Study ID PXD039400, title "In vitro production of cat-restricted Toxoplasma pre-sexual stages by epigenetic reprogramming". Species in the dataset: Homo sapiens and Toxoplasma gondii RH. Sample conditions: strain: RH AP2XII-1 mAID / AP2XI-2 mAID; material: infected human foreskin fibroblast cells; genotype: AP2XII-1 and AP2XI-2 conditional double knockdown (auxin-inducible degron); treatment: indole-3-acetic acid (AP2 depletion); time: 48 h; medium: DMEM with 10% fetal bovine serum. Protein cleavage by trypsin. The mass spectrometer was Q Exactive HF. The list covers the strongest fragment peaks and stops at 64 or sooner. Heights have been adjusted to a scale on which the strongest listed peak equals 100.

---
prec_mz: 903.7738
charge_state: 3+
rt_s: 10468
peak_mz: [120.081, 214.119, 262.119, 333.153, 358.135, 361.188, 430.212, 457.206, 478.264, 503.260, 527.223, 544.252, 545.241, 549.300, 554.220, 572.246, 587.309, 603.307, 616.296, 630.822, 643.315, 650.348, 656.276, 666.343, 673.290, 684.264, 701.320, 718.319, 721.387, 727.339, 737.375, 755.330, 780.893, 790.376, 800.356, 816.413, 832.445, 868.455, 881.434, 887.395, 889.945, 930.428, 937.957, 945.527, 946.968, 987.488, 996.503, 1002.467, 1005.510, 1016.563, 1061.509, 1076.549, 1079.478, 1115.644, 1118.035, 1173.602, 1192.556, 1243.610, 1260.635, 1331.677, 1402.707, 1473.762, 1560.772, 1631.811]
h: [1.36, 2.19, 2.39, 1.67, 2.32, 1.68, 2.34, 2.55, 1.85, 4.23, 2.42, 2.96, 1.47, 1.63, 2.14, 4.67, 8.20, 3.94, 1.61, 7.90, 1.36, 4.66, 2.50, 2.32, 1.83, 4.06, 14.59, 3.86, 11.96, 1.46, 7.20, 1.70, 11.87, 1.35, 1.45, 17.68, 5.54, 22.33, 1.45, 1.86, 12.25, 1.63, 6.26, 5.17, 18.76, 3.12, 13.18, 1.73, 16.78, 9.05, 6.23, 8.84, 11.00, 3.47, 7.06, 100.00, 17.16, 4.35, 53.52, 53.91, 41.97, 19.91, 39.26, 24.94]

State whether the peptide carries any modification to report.
Negative.

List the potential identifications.
1) GGVFNNEVNFASAAASPAHFATATTTR | very high, 99%

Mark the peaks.
y11 at 1173.602, y13 at 1331.677, y12 at 1260.635, y14 at 1402.707, y16 at 1560.772, y17 at 1631.811, y8 at 868.455, y15 at 1473.762, y19^2 at 946.968, y17^2 at 816.413, y9 at 1005.510, y20^2 at 996.503, y18^2 at 889.945, y7 at 721.387, y16^2 at 780.893, y10 at 1076.549, y11^2 at 587.309, y12^2 at 630.822, y15^2 at 737.375, y22^2 at 1118.035, y19-18^2 at 937.957, b6-17 at 572.246, y6 at 650.348, y12-17 at 1243.610, y9^2 at 503.260, b7 at 718.319, NNEV internal at 457.206, FN internal at 262.119, y13^2 at 666.343, NNE internal at 358.135, b3 at 214.119, y4 at 478.264, b4 at 361.188, y5 at 549.300, b8-17 at 800.356, y18-17^2 at 881.434, Imm-F at 120.081

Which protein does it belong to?
Uncharacterized protein (TGRH88_014730, A0A7J6KCX3, Toxoplasma gondii), residues 158 to 184.